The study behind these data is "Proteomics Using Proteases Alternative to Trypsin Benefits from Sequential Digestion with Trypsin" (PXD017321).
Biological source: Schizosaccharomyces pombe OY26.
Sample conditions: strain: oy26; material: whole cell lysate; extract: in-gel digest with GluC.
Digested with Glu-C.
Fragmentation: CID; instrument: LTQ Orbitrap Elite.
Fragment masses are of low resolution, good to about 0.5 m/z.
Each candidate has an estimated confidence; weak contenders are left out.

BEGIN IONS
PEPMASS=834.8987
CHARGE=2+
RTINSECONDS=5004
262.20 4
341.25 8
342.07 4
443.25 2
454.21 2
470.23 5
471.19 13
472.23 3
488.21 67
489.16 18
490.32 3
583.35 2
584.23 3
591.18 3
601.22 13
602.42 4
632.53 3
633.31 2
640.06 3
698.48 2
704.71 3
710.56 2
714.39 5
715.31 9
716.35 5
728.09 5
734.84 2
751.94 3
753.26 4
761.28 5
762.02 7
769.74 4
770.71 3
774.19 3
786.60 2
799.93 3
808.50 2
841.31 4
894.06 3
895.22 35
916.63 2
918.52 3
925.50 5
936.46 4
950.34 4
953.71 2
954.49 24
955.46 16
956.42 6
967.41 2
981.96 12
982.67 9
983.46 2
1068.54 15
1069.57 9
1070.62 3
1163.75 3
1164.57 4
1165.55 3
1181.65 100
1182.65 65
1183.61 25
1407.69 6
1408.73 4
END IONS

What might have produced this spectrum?
LTTC(+57.02)DHIINLPENE (prob. 0.99)

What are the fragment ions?
262.20 -> y(2), 470.23 -> y(4)-18, 471.19 -> y(4)-17, 472.23 -> y(4)-17 M+1, 488.21 -> y(4), 489.16 -> y(4) M+1, 583.35 -> y(5)-18, 584.23 -> y(5)-17, 591.18 -> b(5), 601.22 -> y(5), 602.42 -> y(5) M+1, 715.31 -> y(6), 716.35 -> y(6) M+1, 841.31 -> b(7), 936.46 -> b(8)-18, 954.49 -> b(8), 955.46 -> b(8) M+1, 1068.54 -> b(9), 1069.57 -> b(9) M+1, 1164.57 -> b(10)-17, 1165.55 -> b(10)-17 M+1, 1181.65 -> b(10), 1182.65 -> b(10) M+1, 1407.69 -> b(12), 1408.73 -> b(12) M+1

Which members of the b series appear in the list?
b5, b7, b8, b9, b10 and b12.

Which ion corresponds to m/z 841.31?
The ion at m/z 841.31 is b(7), corresponding to the first 7 residues (LTTCDHI), charge 1+.

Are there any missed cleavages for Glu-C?
1 skipped, after E12.

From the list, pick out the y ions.
y2, y4, y5 and y6.